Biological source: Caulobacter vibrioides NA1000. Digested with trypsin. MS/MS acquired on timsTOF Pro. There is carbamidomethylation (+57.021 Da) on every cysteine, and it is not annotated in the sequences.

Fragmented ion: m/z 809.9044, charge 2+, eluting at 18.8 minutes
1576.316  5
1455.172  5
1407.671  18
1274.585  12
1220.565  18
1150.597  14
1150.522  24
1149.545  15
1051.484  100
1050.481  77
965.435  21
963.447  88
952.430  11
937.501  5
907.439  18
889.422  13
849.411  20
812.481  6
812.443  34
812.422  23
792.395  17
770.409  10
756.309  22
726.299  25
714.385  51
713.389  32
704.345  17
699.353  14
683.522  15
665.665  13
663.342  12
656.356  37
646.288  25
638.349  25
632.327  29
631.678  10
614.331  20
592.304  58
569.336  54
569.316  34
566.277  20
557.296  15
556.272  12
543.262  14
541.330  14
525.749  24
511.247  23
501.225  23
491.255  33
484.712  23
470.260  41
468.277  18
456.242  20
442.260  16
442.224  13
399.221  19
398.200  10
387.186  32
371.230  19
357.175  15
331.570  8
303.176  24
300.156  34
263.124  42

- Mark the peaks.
  303.176 → y2
491.255 → y4
592.304 → y5
663.342 → y6
792.395 → y7
849.411 → y8
963.447 → y10
1050.481 → y11
525.749 → y11 2+
1149.545 → y12
1220.565 → y13
399.221 → b4
470.260 → b5
569.336 → b6
656.356 → b7
713.389 → b8
770.409 → b9
566.277 → y12-H2O 2+
1274.585 → y14-NH3
638.349 → b7-H2O
371.230 → a4
541.330 → a6
300.156 → int. IDA
357.175 → int. DAAV
1051.484 → y11 isotope

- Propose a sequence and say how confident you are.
  VIDAAVSGGGQ[Deamidated]ATSTQR
Confidence: almost certain

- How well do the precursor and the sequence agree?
  The calculated m/z is 809.9052, so the error is -1.0 ppm.

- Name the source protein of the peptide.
  17 kDa surface antigen (CCNA_00359, A0A0H3C5P3), residues 233 to 249.

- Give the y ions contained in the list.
  y2, y4, y5, y6, y7, y8, y10, y11, y12 and y13.

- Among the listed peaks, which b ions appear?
  b4, b5, b6, b7, b8 and b9.